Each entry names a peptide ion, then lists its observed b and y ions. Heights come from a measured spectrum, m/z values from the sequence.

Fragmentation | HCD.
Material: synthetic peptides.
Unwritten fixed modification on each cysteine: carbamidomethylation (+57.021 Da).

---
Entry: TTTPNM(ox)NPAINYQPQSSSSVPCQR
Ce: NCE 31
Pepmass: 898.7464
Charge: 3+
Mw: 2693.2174
mz: [175.119,203.103,303.178,401.203,515.246,662.281,680.817,746.361,776.324,944.414,1057.498,1171.541,1334.604,1462.663]
intensity: [100,18,19,4,7,10,15,14,40,33,38,2,5,10]
label: ["y1","b2","y2","b4","b5","b6","y12 2+","y6","b7","b9","b10","b11","b12","b13"]

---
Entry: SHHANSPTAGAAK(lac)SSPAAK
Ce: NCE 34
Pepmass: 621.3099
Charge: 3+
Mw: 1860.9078
mz: [147.113,218.150,225.098,289.187,317.638,362.157,366.165,380.714,386.240,416.232,416.688,433.194,452.207,473.272,480.718,516.236,547.237,551.755,560.304,634.269,651.813,760.420,831.457,902.494,903.407,959.516,960.428,1030.553,1031.465,1102.502,1131.600]
intensity: [14,13,18,7,11,11,8,8,70,19,17,8,8,26,39,17,14,9,100,33,9,58,47,9,7,46,9,17,11,11,10]
label: ["y1","y2","b2","y3","b6 2+","b3","b7 2+","y7 2+","y4","y8 2+","b8 2+","b4","b9 2+","y5","b10 2+","b11 2+","b5","b12 2+","y6","b6","b13 2+","y7","y8","y9","b9","y10","b10","y11","b11","b12","y12"]

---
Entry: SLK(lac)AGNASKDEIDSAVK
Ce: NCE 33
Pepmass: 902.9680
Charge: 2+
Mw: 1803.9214
mz: [147.113,201.123,246.181,317.218,401.209,401.239,404.250,472.277,519.277,529.298,587.291,632.361,667.333,701.346,702.852,714.378,761.404,802.910,876.431,1004.526,1044.532,1091.558,1162.595,1173.575,1276.638,1286.659,1333.659,1401.686,1404.697,1488.718,1559.755,1604.813]
intensity: [37,16,35,15,3,100,54,16,19,5,4,12,10,5,25,13,22,61,26,17,12,36,31,18,14,9,75,20,88,5,8,13]
label: ["y1","b2","y2","y3","b8 2+","b3","y4","b4","y5","b5","b11 2+","y6","y13 2+","b13 2+","y14 2+","b7","y7","y15 2+","y8","y9","b10","y10","y11","b11","y12","b12","y13","b13","y14","b14","b15","y15"]

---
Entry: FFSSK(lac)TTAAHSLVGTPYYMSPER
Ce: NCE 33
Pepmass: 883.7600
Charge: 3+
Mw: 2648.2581
mz: [175.119,295.144,382.176,401.214,488.246,521.737,575.780,619.287,619.296,770.372,782.350,818.893,945.413,990.978,1042.466,1091.036,1134.552,1143.514,1178.068,1200.535,1251.602,1299.604,1350.669,1412.688,1449.737,1499.720,1506.759,1636.779,1707.816,1879.901]
intensity: [17,47,11,14,22,14,3,29,29,4,38,11,22,4,100,4,9,15,24,79,4,39,3,17,5,37,3,14,6,4]
label: ["y1","b2","b3","y3","y4","y8 2+","b10 2+","y5","b11 2+","b6","y6","y14 2+","y7","y18 2+","y8","y19 2+","y20 2+","y9","y21 2+","y10","y22 2+","y11","b12","y12","b13","y13","b14","y14","y15","y17"]

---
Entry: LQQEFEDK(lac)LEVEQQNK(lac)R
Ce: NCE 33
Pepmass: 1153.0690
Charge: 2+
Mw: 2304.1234
mz: [175.119,242.150,370.208,375.235,489.278,499.251,617.337,745.395,874.438,973.506,1090.505,1102.549,1215.633,1415.749,1530.776,1659.818,1806.887]
intensity: [28,56,34,14,30,21,33,48,100,73,15,96,80,38,39,31,31]
label: ["y1","b2","b3","y2","y3","b4","y4","y5","y6","y7","b8","y8","y9","y10","y11","y12","y13"]

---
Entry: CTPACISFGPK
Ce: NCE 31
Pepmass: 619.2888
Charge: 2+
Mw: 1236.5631
mz: [147.113,244.166,262.086,301.187,404.705,430.175,440.223,448.255,488.750,535.287,590.206,648.372,790.322,808.402,879.439,976.492,1077.540,1091.465]
intensity: [7,4,38,15,2,2,2,11,48,17,1,15,1,33,24,100,2,1]
label: ["y1","y2","b2","y3","y7 2+","b4","y8 2+","y4","y9 2+","y5","b5","y6","b7","y7","y8","y9","y10","b10"]

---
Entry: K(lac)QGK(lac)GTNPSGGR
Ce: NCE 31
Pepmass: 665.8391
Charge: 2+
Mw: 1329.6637
mz: [175.119,232.140,289.162,294.148,329.182,376.194,386.203,473.241,473.247,501.752,550.273,565.781,586.320,587.290,643.341,688.337,744.389,745.359,858.432,945.475,1002.496,1130.555]
intensity: [86,4,21,5,63,6,19,54,54,5,3,3,17,18,4,17,1,54,4,10,100,12]
label: ["y1","y2","y3","y6 2+","b2","y4","b3","y9 2+","y5","y10 2+","b10 2+","y11 2+","b4","y6","b5","y7","b6","y8","b7","y9","y10","y11"]

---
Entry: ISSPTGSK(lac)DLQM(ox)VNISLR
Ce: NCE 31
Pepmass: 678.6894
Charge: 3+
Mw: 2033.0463
mz: [175.119,201.123,288.155,288.203,375.235,385.208,424.737,473.230,486.256,488.319,488.766,529.772,545.308,602.362,630.309,667.319,701.430,702.879,746.395,773.875,774.906,825.430,830.417,848.466,917.472,945.452,976.524,1058.536,1089.609,1186.595,1204.635,1404.752]
intensity: [42,39,9,15,71,6,1,4,16,39,6,2,4,100,4,5,58,8,7,4,5,3,11,46,2,21,27,9,4,3,6,1]
label: ["y1","b2","b3","y2","y3","b4","y7 2+","b9 2+","b5","y4","y8 2+","b10 2+","y9 2+","y5","b7","b12 2+","y6","y11 2+","y12 2+","b14 2+","y13 2+","y14 2+","b15 2+","y7","y16 2+","b9","y8","b10","y9","b11","y10","y11"]

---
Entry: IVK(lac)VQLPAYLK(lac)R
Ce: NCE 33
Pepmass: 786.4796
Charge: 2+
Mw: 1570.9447
mz: [175.119,213.160,375.235,410.240,413.276,512.344,640.403,722.420,753.487,819.472,932.556,1060.615,1159.683,1359.799]
intensity: [22,9,3,5,52,3,4,3,4,100,30,61,50,16]
label: ["y1","b2","y2","y6 2+","b3","b4","b5","y5","b6","y6","y7","y8","y9","y10"]

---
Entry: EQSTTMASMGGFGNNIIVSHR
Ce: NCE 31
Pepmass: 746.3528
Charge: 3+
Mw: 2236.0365
mz: [175.119,258.108,312.178,399.210,476.770,498.278,505.281,607.325,611.362,635.836,678.276,701.356,724.446,744.872,780.391,836.345,838.489,845.911,896.435,946.959,952.532,967.386,990.475,1009.554,1156.622,1213.644,1270.665,1401.706,1488.738,1559.775,1690.815]
intensity: [100,21,41,68,1,48,15,8,75,21,4,4,14,22,10,3,11,11,8,6,15,1,26,30,8,15,37,11,17,4,3]
label: ["y1","b2","y2","y3","y8 2+","y4","y9 2+","y11 2+","y5","y12 2+","b6","y13 2+","y6","y14 2+","y15 2+","b8","y7","y16 2+","y17 2+","y18 2+","y8","b9","y19 2+","y9","y10","y11","y12","y13","y14","y15","y16"]

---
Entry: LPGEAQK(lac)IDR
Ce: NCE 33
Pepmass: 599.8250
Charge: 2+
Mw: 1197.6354
mz: [175.119,211.144,268.166,290.146,397.208,403.230,468.245,543.283,596.304,603.346,731.405,796.420,802.442,931.484,988.506,1024.531,1085.559]
intensity: [16,6,2,4,2,6,1,100,1,10,11,2,22,11,54,1,16]
label: ["y1","b2","b3","y2","b4","y3","b5","y9 2+","b6","y4","y5","b7","y6","y7","y8","b9","y9"]

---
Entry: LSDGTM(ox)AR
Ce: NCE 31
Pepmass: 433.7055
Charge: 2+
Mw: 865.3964
mz: [175.119,201.123,246.156,247.623,276.134,316.150,333.647,373.172,377.163,393.191,474.219,494.239,551.261,621.255,666.288,692.292,753.320]
intensity: [10,47,6,1,1,5,1,2,3,10,1,8,50,1,89,1,100]
label: ["y1","b2","y2","y4 2+","y5 2+","b3","y6 2+","b4","y7 2+","y3","b5","y4","y5","b6","y6","b7","y7"]

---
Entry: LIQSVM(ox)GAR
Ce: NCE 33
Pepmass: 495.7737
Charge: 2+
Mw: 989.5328
mz: [175.119,225.610,227.175,246.156,275.144,303.178,318.660,355.234,382.690,450.213,549.281,636.313,764.372,877.456]
intensity: [18,3,24,3,4,29,3,5,4,23,15,63,100,4]
label: ["y1","y4 2+","b2","y2","y5 2+","y3","y6 2+","b3","y7 2+","y4","y5","y6","y7","y8"]

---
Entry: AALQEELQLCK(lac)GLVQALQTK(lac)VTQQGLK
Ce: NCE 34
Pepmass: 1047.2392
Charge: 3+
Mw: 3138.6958
mz: [143.081,147.113,256.166,260.197,317.218,384.224,445.277,513.267,573.336,642.309,674.383,755.393,773.452,883.452,912.980,973.568,996.536,1074.615,1084.075,1202.674,1315.758,1386.795,1413.704,1514.854,1613.922,1784.028]
intensity: [6,24,21,7,37,19,34,20,22,33,100,35,66,31,14,46,38,72,2,44,32,31,4,17,9,3]
label: ["b2","y1","b3","y2","y3","b4","y4","b5","y5","b6","y6","b7","y7","b8","b16 2+","y8","b9","y9","b19 2+","y10","y11","y12","b12","y13","y14","y16"]